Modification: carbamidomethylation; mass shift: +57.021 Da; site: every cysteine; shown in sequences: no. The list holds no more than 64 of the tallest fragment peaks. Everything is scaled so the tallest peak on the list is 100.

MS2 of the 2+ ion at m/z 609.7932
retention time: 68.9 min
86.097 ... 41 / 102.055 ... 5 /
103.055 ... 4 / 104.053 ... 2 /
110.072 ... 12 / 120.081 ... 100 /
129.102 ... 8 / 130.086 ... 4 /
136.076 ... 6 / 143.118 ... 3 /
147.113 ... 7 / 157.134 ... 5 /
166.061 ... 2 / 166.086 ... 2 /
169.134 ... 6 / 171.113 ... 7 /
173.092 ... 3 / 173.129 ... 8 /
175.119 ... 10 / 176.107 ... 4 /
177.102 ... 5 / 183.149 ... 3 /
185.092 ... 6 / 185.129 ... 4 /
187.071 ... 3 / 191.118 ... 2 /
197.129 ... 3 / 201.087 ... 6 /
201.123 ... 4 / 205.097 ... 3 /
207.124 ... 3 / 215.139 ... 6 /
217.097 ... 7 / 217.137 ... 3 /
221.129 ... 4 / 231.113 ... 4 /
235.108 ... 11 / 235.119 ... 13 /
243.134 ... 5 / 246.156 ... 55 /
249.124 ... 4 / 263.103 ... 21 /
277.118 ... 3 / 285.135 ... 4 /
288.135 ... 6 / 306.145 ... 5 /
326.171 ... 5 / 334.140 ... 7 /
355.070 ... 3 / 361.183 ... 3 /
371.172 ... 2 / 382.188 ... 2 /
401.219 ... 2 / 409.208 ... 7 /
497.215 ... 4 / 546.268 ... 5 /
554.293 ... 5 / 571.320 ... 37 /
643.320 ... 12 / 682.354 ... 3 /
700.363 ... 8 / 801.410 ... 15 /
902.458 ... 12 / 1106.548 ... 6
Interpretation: FDALEPHFDK
ID confidence: 80%
Measured neutral mass: 1217.572 Da
Fragment ions:
immonium L/I 86.097
immonium E 102.055
immonium H 110.072
immonium F 120.081
y1-H2O 129.102
y1-NH3 130.086
y1 147.113
int. AL-CO 157.134
int. AL 185.129
int. DA 187.071
int. PH-CO 207.124
int. LE-CO 215.139
a2 235.108
int. PH 235.119
int. LE 243.134
b2 263.103
int. HF 285.135
a3 306.145
b3 334.140
int. PHF 382.188
y3 409.208
int. PHFD 497.215
y4 546.268
y5 643.320

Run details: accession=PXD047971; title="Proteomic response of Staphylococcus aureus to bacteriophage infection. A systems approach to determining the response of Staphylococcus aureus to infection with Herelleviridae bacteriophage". Species of origin: Staphylococcus aureus. Experimental condition: strain: SA191REV (sequence type 239); material: cells; medium: LB. Digestion of the proteins employed trypsin. The mass spectrometer was Q Exactive HF.